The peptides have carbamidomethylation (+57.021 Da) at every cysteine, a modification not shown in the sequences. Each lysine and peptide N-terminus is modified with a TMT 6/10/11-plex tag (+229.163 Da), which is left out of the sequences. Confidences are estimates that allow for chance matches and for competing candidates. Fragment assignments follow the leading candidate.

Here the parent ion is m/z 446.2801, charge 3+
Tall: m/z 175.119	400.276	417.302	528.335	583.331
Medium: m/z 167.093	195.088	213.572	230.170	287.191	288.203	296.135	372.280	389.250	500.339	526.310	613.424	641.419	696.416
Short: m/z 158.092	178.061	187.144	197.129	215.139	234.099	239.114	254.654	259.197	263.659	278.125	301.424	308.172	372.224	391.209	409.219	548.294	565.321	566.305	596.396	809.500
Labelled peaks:
y1-NH3	158.092
int GH-CO	167.093
y1	175.119
int TL-CO	187.144
int GH	195.088
int TL-H2O	197.129
int TL	215.139
tag ion	230.170
int HT	239.114
y4-H2O²⁺	254.654
a1	259.197
y4²⁺	263.659
int GHT-H2O	278.125
b1	287.191
y2	288.203
int GHT	296.135
int LGH	308.172
y3-NH3	372.224
a2	372.280
y3	389.250
b2	400.276
int LGHT	409.219
a3	500.339
y4	526.310
b3	528.335
y5-H2O	565.321
y5-NH3	566.305
y5	583.331
a4	613.424
b4	641.419
y6	696.416
y7	809.500
Leading candidate: GLQILGHTLR
Estimated confidence: 0.99
Other contenders: none in contention
Calculated monoisotopic mass: 1335.8190 Da | Explained intensity: 87% | Bonds covered: 9 of 9 | Species: Mus musculus | Neutral mass: 1335.818 Da | Order not fixed by the main ion series: none

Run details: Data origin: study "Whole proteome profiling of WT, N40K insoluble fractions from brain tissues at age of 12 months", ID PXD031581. The origin of the sample is Mus musculus. Experimental condition: run type: fraction series; material: hippocampus; time: 12 months of age; extract: RIPA-insoluble fraction (8 M urea, 2% SDS); tmt mix: wild type and N40K transgenic; fraction: 29. Proteolysis was carried out with trypsin. Instrument: Q Exactive HF (fragmentation by HCD).